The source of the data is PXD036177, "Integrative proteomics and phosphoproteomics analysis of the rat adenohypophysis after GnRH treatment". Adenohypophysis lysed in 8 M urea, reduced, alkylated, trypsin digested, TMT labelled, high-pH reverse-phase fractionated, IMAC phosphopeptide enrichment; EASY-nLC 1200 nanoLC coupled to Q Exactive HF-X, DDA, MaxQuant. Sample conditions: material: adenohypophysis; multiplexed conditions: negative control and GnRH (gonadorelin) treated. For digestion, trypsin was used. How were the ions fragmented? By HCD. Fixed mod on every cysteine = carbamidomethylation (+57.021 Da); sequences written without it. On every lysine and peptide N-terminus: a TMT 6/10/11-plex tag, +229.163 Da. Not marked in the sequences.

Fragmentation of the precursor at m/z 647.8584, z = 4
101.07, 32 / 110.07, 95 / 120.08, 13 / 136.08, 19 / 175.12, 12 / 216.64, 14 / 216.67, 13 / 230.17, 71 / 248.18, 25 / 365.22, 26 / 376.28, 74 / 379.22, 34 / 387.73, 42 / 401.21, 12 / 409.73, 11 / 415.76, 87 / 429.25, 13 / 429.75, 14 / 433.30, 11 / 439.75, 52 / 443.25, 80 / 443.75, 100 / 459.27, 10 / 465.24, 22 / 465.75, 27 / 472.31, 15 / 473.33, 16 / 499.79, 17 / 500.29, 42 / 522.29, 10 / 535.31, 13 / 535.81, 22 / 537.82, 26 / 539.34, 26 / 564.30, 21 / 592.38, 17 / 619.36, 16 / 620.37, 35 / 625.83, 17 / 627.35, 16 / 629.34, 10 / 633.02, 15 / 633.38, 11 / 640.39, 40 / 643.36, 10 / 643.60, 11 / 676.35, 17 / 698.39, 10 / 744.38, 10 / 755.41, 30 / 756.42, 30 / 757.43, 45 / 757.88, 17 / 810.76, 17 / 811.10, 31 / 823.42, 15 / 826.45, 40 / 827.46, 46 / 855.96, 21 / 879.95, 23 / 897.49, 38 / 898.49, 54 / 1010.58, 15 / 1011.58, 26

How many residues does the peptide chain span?
Length: 16 residues.

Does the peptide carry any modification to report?
Negative.

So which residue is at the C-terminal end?
Lysine, written K.

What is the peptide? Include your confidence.
KGADIMYTGTVDCWRK
Probability: 99%

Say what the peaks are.
136.08: immonium Y; 230.17: intact tag; 376.28: y1; 415.76: b4^2; 439.75: y4^2; 472.31: b5^2; 537.82: b6^2; 619.36: b7^2; 625.83: y8^2; 643.36: prec-18^4; 643.60: prec-17^4; 676.35: y9^2; 698.39: b9^2; 757.88: y10^2; 823.42: y11^2; 855.96: b12^2; 879.95: y12^2

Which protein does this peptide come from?
ADP/ATP translocase 1 (Slc25a4, Q05962), residues 245 to 260.